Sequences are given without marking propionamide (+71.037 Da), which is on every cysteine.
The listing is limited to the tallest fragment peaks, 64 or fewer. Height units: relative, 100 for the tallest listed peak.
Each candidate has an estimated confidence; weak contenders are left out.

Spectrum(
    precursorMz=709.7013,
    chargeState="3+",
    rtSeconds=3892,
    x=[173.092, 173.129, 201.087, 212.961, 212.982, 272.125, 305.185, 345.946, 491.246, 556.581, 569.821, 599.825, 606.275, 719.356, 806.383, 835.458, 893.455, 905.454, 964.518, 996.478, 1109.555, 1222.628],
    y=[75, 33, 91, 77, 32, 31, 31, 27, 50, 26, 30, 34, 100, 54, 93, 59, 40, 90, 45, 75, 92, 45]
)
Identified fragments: {"173.092": "a2", "201.087": "b2", "272.125": "b3", "305.185": "y3", "491.246": "y5", "606.275": "y6", "719.356": "y7", "806.383": "y8", "835.458": "y16^2", "905.454": "y9", "996.478": "b10", "1109.555": "b11", "1222.628": "b12"}
Shortlist: {"AEAADLRPGDIIVSIN(deam)GESAK": 0.99}
Chemical formula: C90H151N25O34
Theoretical neutral mass: 2126.0855 Da
Source protein: PDZ and LIM domain protein 2 (PDLIM2, Q3T0C8)
Location: 38-58
Precursor neutral mass: 2126.082 Da
Residues whose order the peaks leave open: A1-E2, A4-D5, L6-D10, G17-E18, S19-K21

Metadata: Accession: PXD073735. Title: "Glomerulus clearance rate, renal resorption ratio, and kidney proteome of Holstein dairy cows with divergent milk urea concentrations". Organism: Bos taurus. Experimental condition: strain: German Holstein; material: kidney cortex and medulla; medium: total mixed ration, 15% crude protein. For digestion, trypsin was used. Measured on Q Exactive HF.